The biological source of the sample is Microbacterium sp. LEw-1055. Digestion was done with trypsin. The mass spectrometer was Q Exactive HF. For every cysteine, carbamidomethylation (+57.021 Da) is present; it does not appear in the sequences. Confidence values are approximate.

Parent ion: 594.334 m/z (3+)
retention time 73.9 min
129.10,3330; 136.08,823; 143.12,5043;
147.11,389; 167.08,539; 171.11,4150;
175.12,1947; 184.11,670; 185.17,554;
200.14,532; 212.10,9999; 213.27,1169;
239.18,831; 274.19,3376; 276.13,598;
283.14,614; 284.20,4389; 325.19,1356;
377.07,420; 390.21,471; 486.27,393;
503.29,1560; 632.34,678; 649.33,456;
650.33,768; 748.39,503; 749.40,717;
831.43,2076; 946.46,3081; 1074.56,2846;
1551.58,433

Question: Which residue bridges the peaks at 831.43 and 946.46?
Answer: Spacing 115.03 -> aspartate (D), residue mass 115.03.

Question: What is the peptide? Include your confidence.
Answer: GLLVPNIKDAQELNTR (confidence 99%)

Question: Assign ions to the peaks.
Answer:
| m/z | ion |
|---|---|
| 175.12 | y(1) +R |
| 390.21 | y(3) +NT |
| 503.29 | y(4) +L |
| 632.34 | y(5) +E |
| 831.43 | y(7) +AQ |
| 946.46 | y(8) +D |
| 1074.56 | y(9) +K |
| 749.40 | y(13) 2+ |
| 171.11 | b(2) +GL |
| 284.20 | b(3) +L |
| 486.27 | y(4)-NH3 |
| 143.12 | a(2) |
| 184.11 | internal-PN-CO |
| 212.10 | internal-PN |
| 325.19 | internal-PNI |